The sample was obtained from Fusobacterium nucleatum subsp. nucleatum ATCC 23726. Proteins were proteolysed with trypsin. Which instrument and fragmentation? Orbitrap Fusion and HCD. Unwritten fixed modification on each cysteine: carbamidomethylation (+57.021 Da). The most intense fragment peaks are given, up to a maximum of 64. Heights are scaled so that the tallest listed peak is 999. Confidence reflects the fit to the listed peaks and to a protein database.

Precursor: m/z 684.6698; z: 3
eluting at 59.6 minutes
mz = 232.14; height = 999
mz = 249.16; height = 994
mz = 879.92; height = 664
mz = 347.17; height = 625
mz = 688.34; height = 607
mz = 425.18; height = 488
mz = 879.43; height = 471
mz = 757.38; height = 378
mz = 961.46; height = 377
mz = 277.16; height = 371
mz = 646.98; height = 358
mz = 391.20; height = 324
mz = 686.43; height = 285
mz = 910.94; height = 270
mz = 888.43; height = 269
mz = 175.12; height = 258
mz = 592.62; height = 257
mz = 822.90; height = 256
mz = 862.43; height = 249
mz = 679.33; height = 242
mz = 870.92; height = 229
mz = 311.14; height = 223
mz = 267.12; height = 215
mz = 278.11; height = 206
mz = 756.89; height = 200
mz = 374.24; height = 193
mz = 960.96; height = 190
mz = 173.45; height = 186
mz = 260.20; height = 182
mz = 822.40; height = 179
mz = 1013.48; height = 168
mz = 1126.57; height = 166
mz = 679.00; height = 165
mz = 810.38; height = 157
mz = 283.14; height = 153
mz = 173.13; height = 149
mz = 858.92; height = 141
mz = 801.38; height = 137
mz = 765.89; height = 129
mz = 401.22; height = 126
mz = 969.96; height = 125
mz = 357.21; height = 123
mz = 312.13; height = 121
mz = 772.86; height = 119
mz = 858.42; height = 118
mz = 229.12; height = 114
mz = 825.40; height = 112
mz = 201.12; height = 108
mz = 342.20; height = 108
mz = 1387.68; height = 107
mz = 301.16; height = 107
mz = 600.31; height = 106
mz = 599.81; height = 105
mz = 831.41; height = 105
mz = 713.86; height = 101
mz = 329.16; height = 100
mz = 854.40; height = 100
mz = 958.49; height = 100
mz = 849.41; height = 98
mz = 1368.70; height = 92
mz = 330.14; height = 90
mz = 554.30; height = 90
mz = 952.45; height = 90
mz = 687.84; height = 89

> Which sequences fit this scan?
LYNMSVEEREQLGRN[Deamidated]GR, 99%

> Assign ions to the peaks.
175.12 -> y(1) +R, 232.14 -> y(2) +G, 347.17 -> y(3) +N[Deamidated], 401.22 -> y(7) 2+, 765.89 -> y(13) 2+, 831.41 -> y(14) 2+ +M, 888.43 -> y(15) 2+ +N, 592.62 -> y(15) 3+, 969.96 -> y(16) 2+ +Y, 646.98 -> y(16) 3+, 277.16 -> b(2) +LY, 391.20 -> b(3) +N, 910.94 -> b(15) 2+, 329.16 -> y(3)-H2O, 330.14 -> y(3)-NH3, 599.81 -> y(10)-NH3 2+, 713.86 -> y(12)-NH3 2+, 756.89 -> y(13)-H2O 2+, 757.38 -> y(13)-NH3 2+, 822.40 -> y(14)-H2O 2+, 822.90 -> y(14)-NH3 2+, 879.43 -> y(15)-H2O 2+, 879.92 -> y(15)-NH3 2+, 960.96 -> y(16)-H2O 2+, 961.46 -> y(16)-NH3 2+, 249.16 -> a(2), 679.00 -> prec-NH3 3+, 201.12 -> internal-VE-CO, 229.12 -> internal-VE, 278.11 -> internal-YN, 600.31 -> y(10)-NH3 2+ M+1, 679.33 -> prec-NH3 3+ M+1